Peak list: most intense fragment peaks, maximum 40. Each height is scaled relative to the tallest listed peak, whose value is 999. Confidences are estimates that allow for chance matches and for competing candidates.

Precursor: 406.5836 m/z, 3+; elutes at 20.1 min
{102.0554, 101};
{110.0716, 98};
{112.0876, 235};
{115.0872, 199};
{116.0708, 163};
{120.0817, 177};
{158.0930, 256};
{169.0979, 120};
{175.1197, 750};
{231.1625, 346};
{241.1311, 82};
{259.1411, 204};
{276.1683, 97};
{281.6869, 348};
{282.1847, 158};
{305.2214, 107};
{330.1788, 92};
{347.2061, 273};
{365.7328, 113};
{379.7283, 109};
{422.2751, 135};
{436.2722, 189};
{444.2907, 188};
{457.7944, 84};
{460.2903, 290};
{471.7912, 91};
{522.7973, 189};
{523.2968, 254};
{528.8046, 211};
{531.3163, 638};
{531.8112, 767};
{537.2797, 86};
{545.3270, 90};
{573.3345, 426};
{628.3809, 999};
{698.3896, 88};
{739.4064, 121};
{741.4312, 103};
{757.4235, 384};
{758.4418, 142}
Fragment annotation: y1 +R 175.1197, y2 +T 276.1683, y3 +A 347.2061, y4 +L 460.2903, y6 +PA 628.3809, y7 +E 757.4235, b1++ +(+304.21)-R 231.1625, b4++ +EPA 379.7283, b5++ +L 436.2722, b6++ +A 471.7912, y1-NH3 158.0930, y2-NH3 259.1411, y3-NH3 330.1788, y7-H2O 739.4064, b2-NH3 573.3345, b4-NH3 741.4312, int(PA) 169.0979, int(PAL) 282.1847, Imm-E 102.0554, Imm-R-NH3 112.0876
Plausible peptides:
  (+304.21)-REPALATR (99%)
Elemental formula: C46[13C]7H93N15[15N]2O15; Monoisotopic mass: 1216.7213 Da; Cleavages seen: 6 of 7; Taxon: Mus musculus; Neutral mass: 1216.729 Da

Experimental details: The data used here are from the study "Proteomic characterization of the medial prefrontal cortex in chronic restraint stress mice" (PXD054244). organism=Mus musculus. Recorded for this sample: material: medial prefrontal cortex. Proteins were digested with trypsin. Recorded on Orbitrap Fusion Lumos.